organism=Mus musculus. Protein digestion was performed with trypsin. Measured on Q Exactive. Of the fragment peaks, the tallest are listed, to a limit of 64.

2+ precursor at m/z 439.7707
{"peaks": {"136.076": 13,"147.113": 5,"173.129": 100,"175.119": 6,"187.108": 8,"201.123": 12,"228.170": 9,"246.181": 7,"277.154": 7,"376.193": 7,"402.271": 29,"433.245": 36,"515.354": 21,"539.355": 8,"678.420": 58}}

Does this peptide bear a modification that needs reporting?
Yes, as follows: formylation on K5.

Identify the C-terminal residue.
Lysine, i.e. K.

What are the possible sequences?
- TVYIK[Formyl]VK (90%)

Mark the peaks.
mz,ion
147.11,y1+
246.18,y2+
402.27,y3+
515.35,y4+
678.42,y5+
201.12,b2+
228.17,y2-H2O+
173.13,a2+
277.15,int(YI)
433.25,int(YIK[Formyl])
136.08,immonium Y

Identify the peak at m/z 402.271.
At m/z 402.271 the ion is y3+, which denotes the last 3 residues (KVK), charge 1+.

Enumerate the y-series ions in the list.
y1, y2, y3, y4 and y5.

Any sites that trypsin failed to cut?
No missed cleavages.

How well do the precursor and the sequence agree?
Taking 439.7709 as the calculated m/z, the error equals -0.5 ppm.